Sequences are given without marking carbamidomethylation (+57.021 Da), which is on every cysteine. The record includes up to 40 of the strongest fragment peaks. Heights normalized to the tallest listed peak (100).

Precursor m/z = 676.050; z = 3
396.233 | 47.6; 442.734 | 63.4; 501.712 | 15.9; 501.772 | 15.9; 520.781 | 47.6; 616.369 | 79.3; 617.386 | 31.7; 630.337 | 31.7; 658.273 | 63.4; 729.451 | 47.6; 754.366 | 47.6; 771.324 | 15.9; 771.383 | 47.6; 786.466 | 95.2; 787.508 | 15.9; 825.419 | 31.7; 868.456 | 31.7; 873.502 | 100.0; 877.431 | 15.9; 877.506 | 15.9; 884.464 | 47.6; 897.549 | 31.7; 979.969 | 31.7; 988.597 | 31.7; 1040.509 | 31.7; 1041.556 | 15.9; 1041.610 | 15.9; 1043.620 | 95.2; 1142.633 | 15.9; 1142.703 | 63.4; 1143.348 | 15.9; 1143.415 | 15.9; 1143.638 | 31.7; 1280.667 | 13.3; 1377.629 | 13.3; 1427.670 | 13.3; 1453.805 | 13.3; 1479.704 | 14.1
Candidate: MQNANVLIVGLSGLGVEIAK
Certainty: 0.90
Mods: none
Formula: C89H156N24O27S
Calculated monoisotopic mass: 2025.1292 Da
Intensity explained: 42%
Cleavages seen: 7 of 19
Neutral mass: 2025.128 Da
Labelled peaks:
y6: 616.369
y7: 729.451
b7-NH3: 754.366
b7: 771.383
y8: 786.466
y9: 873.502
b8: 884.464
y11: 1043.620
b13-NH3: 1280.667

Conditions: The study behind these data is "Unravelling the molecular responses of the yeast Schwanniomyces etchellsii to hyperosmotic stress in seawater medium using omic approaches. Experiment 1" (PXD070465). The sample: organism: Schwanniomyces etchellsii; strain: CECT 11406; material: yeast cells. The peptides come from proteins digested with trypsin. The mass spectrometer used for acquisition was TripleTOF 6600+.